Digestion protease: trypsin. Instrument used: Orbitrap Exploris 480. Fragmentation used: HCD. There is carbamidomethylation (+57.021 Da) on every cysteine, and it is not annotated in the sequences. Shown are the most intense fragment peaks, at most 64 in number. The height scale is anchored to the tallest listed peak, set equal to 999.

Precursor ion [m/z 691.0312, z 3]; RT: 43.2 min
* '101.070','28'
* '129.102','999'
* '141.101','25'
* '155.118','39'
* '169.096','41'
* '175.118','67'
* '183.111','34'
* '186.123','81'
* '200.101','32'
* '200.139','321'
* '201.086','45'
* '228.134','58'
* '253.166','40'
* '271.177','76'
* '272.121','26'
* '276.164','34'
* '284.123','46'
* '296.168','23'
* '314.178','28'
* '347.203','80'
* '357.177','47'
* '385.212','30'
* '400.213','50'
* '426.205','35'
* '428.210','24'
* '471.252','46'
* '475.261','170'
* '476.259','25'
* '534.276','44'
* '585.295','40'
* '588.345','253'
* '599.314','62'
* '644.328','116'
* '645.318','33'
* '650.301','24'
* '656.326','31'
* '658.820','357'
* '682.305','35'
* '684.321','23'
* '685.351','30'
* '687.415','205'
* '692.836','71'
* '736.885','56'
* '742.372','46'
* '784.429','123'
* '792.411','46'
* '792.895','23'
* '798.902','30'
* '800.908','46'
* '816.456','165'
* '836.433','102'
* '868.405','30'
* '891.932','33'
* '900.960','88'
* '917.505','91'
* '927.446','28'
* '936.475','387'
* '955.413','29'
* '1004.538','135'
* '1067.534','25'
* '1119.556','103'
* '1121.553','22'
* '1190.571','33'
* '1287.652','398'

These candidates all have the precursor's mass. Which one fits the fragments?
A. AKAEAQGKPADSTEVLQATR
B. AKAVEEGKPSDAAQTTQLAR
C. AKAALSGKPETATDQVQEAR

A = AKAEAQGKPADSTEVLQATR. Matches among the b and y ions: 26 for A, 9 for B and 6 for C.

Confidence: 99%
Peaks accounted for:
1287.652,y_12
936.475,y_18^2+
200.139,b_2
588.345,y_5
687.415,y_6
475.261,y_4
816.456,y_7
1004.538,y_9
784.429,b_8
644.328,y_12^2+
1119.556,y_10
836.433,y_16^2+
917.505,y_8
900.960,y_17^2+
186.123,internal GK
347.203,y_3
271.177,b_3
692.836,b_14^2+
175.118,y_1
599.314,b_6
736.885,y_14^2+
792.411,y_15-NH3^2+
471.252,b_5
800.908,y_15^2+
742.372,b_15^2+
284.123,internal PAD
201.086,internal AE
534.276,b_11^2+
169.096,internal PA
253.166,b_3-H2O
276.164,y_2
183.111,b_2-NH3
200.101,internal AQ
685.351,parent-NH3^3+
101.070,immonium Q
272.121,internal AEA
1067.534,b_11
141.101,internal PA-CO
684.321,b_14-NH3^2+